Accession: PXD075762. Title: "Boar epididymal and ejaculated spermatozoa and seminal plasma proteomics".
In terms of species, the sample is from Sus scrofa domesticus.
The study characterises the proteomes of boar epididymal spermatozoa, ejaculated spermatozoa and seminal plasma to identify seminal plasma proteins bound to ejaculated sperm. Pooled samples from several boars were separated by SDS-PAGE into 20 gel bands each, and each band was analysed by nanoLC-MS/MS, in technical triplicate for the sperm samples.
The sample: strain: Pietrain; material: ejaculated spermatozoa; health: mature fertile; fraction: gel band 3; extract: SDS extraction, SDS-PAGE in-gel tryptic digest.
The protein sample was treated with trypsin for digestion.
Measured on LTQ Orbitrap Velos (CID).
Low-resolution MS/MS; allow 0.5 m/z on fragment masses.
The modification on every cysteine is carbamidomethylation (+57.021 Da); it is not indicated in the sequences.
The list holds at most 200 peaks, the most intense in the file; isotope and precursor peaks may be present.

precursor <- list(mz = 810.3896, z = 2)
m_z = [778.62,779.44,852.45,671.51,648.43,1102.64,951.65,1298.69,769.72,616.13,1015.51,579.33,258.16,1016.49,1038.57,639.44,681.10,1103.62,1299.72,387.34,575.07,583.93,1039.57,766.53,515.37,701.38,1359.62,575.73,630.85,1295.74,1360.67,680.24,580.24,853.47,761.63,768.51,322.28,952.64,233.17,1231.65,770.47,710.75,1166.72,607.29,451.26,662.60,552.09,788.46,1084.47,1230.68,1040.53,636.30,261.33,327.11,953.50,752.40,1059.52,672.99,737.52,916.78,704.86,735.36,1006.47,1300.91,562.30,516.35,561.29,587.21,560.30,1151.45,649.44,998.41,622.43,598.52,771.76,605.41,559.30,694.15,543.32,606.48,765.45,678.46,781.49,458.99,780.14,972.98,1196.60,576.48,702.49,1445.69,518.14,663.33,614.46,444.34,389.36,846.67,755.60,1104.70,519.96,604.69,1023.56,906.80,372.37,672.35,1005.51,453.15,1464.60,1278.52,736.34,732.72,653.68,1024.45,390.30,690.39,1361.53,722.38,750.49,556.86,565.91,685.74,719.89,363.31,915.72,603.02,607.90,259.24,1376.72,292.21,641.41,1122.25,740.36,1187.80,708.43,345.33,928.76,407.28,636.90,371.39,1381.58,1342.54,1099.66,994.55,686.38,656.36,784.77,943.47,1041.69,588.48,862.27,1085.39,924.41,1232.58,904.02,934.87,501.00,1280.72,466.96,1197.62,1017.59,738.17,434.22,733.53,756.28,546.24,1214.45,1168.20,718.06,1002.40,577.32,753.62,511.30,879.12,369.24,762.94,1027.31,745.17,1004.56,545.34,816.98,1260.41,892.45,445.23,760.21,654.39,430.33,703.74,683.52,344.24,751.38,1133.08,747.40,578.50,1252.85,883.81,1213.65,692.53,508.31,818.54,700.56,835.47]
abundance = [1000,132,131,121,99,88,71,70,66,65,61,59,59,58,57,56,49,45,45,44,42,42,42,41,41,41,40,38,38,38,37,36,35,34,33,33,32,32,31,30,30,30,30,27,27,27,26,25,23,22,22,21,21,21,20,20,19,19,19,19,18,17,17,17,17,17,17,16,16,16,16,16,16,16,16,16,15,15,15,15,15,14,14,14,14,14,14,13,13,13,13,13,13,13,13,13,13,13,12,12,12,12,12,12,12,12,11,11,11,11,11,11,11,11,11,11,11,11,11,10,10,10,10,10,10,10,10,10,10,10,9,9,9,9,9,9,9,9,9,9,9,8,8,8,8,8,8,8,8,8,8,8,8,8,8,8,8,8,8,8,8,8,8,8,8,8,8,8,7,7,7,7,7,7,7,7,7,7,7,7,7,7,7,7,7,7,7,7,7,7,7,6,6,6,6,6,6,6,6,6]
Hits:
* FIEQSYSSVKEM[Oxidation]R - 99%
PTMs: oxidation on M12
Monoisotopic mass: 1618.7661 Da
Cleavages seen: 8 of 12
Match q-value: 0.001
Protein: Sodium/potassium-transporting ATPase subunit alpha (ATP1A4, A0A344X2S4)
Residues: 468-480
Species: Sus scrofa
Precursor neutral mass: 1618.765 Da
Fragment assignments:
  322.28 y2
  451.26 y3
  579.33 y4
  852.45 y7
  1015.51 y8
  1102.64 y9
  1230.68 y10
  1359.62 y11
  261.33 b2
  768.51 b6
  1298.69 b11
  1084.47 y9-18
  671.51 y11-18(2+)
  233.17 a2
  853.47 y7 13C
  1085.39 y9-18 13C
  1103.62 y9 13C
  1299.72 b11 13C
  1360.67 y11 13C